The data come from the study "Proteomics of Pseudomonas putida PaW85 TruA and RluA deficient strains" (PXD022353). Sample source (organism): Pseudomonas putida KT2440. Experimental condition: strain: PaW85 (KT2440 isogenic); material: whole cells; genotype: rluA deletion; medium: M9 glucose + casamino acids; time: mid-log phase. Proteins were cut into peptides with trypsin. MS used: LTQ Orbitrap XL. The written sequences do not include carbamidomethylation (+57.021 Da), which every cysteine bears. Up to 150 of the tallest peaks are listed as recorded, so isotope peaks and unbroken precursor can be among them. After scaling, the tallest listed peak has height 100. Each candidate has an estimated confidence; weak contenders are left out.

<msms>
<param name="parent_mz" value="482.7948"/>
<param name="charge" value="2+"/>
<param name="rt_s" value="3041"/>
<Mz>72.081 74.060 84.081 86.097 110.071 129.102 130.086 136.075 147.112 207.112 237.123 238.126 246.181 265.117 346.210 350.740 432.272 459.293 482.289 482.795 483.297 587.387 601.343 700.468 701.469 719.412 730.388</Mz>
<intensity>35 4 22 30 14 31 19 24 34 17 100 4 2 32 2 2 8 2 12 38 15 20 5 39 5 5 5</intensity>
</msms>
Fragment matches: 147.112 y1 +K, 246.181 y2 +V, 459.293 y4 +NV, 587.387 y5 +K, 700.468 y6 +I, 350.740 y6^2, 432.272 y7^2 +Y, 265.117 b2 +TY, 719.412 b6, 129.102 y1-18, 130.086 y1-17, 74.060 a1, 237.123 a2, 482.795 p^2, 72.081 imm(V), 84.081 imm(K-17), 86.097 imm(L/I), 136.075 imm(Y), 238.126 a2 M+1, 483.297 p^2 M+1, 701.469 y6 M+1
Peptide: TYIKNVVK (confidence 99%)
Chemical formula: C45H77N11O12
Calculated mass: 963.5753 Da
Precursor error: -0.3 ppm
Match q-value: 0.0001
Protein match: Small ribosomal subunit protein bS20 (rpsT, Q88Q95)
Position in protein: 30-37
Neutral mass: 963.575 Da
Order taken from the database: N5-V6